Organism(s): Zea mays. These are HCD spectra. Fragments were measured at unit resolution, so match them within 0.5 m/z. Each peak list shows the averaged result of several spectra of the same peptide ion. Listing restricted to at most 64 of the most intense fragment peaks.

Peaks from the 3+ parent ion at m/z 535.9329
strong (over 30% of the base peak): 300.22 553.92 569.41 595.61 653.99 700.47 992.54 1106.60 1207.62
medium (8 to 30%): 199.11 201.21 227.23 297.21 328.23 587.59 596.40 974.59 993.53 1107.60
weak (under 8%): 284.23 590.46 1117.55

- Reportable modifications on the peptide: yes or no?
  Nope.

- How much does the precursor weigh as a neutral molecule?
  A neutral mass of 1604.777 Da follows from (m/z − 1.00728) × 3.

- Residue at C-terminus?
  The residue is arginine (R).

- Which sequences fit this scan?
  1) LWVTNEYMHSGIR (confidence 99%)

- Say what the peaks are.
  y5 at 569.41; y6 at 700.47; y8 at 992.54; y9 at 1106.60; y9 2+ at 553.92; y10 at 1207.62; y11 2+ at 653.99; b2 at 300.22; b9 2+ at 587.59; y3-NH3 at 328.23; y8-H2O at 974.59; y8 13C at 993.53; y9 13C at 1107.60

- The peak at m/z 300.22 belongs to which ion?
  The m/z 300.22 peak is b2, meaning the first 2 residues (LW), charge 1+.